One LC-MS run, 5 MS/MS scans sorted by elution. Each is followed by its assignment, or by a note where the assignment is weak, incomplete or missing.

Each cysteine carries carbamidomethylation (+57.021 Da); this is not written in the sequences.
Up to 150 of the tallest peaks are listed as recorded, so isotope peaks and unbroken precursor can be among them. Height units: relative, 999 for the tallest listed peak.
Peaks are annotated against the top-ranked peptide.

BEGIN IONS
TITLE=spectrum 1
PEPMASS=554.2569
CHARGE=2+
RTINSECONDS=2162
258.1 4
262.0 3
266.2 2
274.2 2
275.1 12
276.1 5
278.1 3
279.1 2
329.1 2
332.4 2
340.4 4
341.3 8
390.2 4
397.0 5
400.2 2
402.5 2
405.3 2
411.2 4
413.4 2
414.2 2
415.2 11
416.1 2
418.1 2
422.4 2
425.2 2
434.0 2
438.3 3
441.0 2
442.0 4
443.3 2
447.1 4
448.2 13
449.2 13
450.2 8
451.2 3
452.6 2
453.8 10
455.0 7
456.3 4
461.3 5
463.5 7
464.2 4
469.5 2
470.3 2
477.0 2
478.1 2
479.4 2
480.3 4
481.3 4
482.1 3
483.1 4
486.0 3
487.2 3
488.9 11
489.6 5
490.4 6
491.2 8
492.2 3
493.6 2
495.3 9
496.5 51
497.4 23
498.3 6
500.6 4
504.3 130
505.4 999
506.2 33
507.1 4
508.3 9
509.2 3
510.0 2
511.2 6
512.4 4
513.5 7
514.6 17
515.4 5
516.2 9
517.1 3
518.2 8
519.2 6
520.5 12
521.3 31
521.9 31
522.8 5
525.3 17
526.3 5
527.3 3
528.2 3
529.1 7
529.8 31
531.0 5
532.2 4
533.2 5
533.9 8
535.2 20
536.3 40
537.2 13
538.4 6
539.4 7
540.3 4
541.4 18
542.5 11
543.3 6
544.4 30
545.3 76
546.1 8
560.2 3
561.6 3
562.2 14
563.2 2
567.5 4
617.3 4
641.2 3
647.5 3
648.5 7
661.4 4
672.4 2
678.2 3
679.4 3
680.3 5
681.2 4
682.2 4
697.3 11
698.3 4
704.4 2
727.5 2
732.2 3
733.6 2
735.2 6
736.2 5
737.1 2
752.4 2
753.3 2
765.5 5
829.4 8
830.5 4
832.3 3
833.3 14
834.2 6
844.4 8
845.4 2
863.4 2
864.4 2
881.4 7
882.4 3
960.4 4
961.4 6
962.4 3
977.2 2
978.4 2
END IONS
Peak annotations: 505.4 = prec-98(2+)
Leading candidate: T[+79.9663]PPAVATDQK [highly likely]
Molecular formula: C44H75N12O19P | Precursor error: -1.5 ppm | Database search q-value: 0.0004

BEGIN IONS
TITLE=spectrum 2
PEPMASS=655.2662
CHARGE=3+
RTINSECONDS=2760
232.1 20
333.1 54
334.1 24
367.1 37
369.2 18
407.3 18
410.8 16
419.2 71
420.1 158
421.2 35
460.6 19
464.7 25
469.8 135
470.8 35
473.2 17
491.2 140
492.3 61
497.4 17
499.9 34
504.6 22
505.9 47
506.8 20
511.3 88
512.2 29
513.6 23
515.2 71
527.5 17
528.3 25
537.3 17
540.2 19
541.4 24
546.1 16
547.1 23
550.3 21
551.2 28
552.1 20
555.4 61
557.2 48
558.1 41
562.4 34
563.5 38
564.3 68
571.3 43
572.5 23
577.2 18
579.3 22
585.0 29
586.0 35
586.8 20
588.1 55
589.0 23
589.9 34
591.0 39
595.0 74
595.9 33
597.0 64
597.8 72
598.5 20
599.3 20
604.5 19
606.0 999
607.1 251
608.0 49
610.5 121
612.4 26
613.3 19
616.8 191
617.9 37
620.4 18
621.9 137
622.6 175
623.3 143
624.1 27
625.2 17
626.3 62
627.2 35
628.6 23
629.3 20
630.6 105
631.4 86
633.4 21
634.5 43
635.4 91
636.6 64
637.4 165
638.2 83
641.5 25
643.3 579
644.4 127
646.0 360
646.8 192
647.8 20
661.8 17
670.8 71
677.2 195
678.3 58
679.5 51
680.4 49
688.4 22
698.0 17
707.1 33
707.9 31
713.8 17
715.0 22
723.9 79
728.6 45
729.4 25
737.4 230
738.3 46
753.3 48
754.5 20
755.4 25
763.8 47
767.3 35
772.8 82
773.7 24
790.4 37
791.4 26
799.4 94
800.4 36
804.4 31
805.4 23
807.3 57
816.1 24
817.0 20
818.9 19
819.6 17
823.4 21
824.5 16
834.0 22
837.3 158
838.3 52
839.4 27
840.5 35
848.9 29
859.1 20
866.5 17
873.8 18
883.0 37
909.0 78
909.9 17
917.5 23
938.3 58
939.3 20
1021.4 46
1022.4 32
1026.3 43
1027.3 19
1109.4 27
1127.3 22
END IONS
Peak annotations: 333.1 = y3 | 367.1 = b3 | 420.1 = y4 | 421.2 = y4 M+1 | 464.7 = b9-98(2+) | 469.8 = y9(2+) | 491.2 = y5 | 492.3 = y5 M+1 | 515.2 = b10-98(2+) | 540.2 = b6-98 | 551.2 = b5 | 606.0 = y11(2+) | 622.6 = prec-98(3+) | 630.6 = b12-98(2+) | 635.4 = b11-18(2+) | 677.2 = y7 | 678.3 = y7 M+1 | 737.4 = b13(2+) | 753.3 = b7 | 754.5 = b7 M+1 | 767.3 = b15-98(2+) | 772.8 = b14(2+) | 799.4 = y15(2+) | 837.3 = y8 | 838.3 = y8 M+1 | 938.3 = y9 | 939.3 = y9 M+1 | 1026.3 = b9 | 1027.3 = b9 M+1 | 1127.3 = b10
Leading candidate: AKS[+79.9663]PSSDSWTCADASTGR [highly likely]; AKSPS[+79.9663]SDSWTCADASTGR [less likely]
The fragments leave the site open.
Molecular formula: C75H119N24O34PS | Precursor error: -0.6 ppm | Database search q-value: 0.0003

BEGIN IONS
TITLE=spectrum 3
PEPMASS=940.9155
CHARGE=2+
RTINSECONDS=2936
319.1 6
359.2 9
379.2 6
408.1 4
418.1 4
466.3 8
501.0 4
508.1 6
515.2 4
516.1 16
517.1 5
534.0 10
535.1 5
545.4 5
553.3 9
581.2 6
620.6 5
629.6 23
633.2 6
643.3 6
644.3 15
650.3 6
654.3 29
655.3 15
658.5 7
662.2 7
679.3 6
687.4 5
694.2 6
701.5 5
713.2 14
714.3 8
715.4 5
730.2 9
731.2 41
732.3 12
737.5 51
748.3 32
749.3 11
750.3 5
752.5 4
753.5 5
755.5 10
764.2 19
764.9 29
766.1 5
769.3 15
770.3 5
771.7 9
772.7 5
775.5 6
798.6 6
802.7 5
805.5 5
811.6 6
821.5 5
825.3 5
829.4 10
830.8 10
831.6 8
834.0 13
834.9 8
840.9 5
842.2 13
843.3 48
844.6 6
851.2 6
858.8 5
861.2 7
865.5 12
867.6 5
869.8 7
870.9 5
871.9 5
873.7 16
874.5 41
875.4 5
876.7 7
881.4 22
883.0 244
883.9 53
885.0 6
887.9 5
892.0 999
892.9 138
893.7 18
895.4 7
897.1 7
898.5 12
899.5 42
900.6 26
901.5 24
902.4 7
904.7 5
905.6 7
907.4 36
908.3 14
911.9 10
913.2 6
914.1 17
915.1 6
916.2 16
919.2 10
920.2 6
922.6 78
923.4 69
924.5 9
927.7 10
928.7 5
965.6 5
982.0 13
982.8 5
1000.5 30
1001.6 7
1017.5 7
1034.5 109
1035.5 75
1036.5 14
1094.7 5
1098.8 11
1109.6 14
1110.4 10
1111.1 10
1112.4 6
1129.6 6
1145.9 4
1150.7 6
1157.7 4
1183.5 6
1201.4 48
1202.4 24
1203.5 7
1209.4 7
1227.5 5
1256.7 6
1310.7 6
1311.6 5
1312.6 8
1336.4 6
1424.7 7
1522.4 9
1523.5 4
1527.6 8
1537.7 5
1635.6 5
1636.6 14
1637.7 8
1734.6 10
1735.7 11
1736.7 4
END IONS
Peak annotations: 629.6 = y11(2+) | 654.3 = b6-98 | 655.3 = b6-98 M+1 | 737.5 = y13(2+) | 892.0 = prec-98(2+) | 899.5 = y8 | 900.6 = y8 M+1 | 1000.5 = y9 | 1001.6 = y9 M+1
Leading candidate: [-17.0265]-QES[+79.9663]SEQETPTRGELVK [highly likely]; [-17.0265]-QESS[+79.9663]EQETPTRGELVK [less likely]
The fragments leave the site open.
Molecular formula: C74H122N21O34P | Precursor error: -1.9 ppm | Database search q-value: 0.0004

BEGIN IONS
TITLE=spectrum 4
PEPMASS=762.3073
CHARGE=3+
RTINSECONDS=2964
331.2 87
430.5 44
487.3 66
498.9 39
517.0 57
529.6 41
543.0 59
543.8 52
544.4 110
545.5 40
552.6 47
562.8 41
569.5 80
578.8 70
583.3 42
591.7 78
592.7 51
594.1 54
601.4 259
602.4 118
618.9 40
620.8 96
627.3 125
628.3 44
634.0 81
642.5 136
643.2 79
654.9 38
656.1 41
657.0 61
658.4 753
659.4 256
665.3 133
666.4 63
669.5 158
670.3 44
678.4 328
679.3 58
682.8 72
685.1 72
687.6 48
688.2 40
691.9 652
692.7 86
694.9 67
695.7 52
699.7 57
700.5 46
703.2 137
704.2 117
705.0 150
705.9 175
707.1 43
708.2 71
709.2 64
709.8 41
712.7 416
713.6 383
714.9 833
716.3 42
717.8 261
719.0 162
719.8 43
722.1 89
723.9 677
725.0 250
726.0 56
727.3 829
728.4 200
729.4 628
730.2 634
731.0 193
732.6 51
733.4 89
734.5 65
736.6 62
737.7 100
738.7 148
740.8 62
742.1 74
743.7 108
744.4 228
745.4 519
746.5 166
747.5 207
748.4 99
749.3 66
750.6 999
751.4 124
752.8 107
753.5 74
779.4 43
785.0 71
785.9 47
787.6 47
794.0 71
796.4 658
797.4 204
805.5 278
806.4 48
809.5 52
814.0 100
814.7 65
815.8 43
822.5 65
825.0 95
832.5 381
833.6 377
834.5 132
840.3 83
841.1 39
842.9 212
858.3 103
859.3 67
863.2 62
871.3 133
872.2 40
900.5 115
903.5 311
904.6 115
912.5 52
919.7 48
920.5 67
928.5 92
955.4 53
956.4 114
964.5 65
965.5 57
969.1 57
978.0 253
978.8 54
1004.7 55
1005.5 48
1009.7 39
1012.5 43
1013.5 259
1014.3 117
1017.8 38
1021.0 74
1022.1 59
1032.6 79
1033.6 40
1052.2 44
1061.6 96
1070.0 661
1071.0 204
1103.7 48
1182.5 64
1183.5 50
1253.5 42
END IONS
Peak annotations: 331.2 = y3 | 487.3 = y5 | 544.4 = y6 | 545.5 = y6 M+1 | 601.4 = y7 | 602.4 = y7 M+1 | 627.3 = b11(2+) | 658.4 = y8 | 659.4 = y8 M+1 | 665.3 = y15(2+) | 678.4 = b13-98(2+) | 688.2 = b6 | 691.9 = b12(2+) | 727.3 = b13(2+) | 729.4 = prec-98(3+) | 745.4 = y9 | 746.5 = y9 M+1 | 750.6 = y17-98(2+) | 794.0 = b16-98(2+) | 805.5 = b15-18(2+) | 822.5 = b17-98(2+) | 832.5 = y10 | 842.9 = b16(2+) | 858.3 = b8-98 | 859.3 = b8-98 M+1 | 871.3 = b17(2+) | 903.5 = y11 | 904.6 = y11 M+1 | 928.5 = b19(2+) | 955.4 = b9-98 | 956.4 = b8 | 964.5 = b21-98(2+) | 978.0 = b20(2+) | 1013.5 = b21(2+) | 1021.0 = b22-98(2+) | 1032.6 = y12 | 1033.6 = y12 M+1 | 1070.0 = b22(2+) | 1182.5 = b10 | 1183.5 = b10 M+1 | 1253.5 = b11
Leading candidate: NHPGS[+79.9663]DTS[+79.9663]PEAEASSGGGGVALK [more likely than not]; NHPGSDT[+79.9663]S[+79.9663]PEAEASSGGGGVALK [less likely]; NHPGS[+79.9663]DT[+79.9663]SPEAEASSGGGGVALK [less likely]
The fragments leave the site open.

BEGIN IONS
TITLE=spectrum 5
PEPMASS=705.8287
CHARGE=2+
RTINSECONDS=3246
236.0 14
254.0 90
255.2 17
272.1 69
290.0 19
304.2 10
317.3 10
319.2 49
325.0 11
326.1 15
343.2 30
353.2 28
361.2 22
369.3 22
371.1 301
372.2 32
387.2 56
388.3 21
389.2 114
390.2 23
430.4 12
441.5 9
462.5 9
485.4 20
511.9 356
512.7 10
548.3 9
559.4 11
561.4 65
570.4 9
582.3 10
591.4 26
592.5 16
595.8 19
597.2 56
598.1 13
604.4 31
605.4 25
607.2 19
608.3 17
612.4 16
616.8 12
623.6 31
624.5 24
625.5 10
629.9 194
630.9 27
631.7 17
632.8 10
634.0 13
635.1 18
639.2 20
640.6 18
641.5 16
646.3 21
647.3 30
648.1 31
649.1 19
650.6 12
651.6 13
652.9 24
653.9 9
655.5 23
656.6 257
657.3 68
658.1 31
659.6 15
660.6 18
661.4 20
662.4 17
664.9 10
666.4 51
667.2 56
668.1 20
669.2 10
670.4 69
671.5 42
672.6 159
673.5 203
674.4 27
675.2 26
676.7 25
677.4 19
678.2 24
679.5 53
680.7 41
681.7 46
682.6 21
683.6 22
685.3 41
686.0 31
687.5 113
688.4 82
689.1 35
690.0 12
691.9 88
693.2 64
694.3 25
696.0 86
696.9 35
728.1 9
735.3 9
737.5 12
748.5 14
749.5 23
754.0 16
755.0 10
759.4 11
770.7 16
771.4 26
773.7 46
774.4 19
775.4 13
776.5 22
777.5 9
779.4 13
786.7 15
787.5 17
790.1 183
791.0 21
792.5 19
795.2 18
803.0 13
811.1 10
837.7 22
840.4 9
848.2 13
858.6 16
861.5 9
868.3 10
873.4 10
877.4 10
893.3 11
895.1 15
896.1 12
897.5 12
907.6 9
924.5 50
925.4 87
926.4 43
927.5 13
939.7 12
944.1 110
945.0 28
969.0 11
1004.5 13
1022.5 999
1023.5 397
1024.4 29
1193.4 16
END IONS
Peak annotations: 272.1 = b3-18 | 361.2 = a4 | 371.1 = b4-18 | 372.2 = b4-18 M+1 | 389.2 = b4 | 390.2 = b4 M+1 | 511.9 = y10(2+) | 604.4 = y6 | 656.6 = prec-98(2+) | 924.5 = y10-98 | 925.4 = y9 | 926.4 = y9 M+1 | 1022.5 = y10 | 1023.5 = y10 M+1
Leading candidate: DSSVPGS[+79.9663]PSSIVAK [more likely than not]; DSSVPGSPSS[+79.9663]IVAK [less likely]; DSSVPGSPS[+79.9663]SIVAK [less likely]
The fragments leave the site open.

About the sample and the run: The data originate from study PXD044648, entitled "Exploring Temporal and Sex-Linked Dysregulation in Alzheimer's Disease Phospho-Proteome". The sample originates from Mus musculus. Sample details: material: hippocampus; time: 9 months of age; extract: TiO2-enriched phosphopeptides. The sample was digested using trypsin. Fragmentation by CID; spectra measured on LTQ Orbitrap Elite. Fragment tolerance: 0.5 m/z.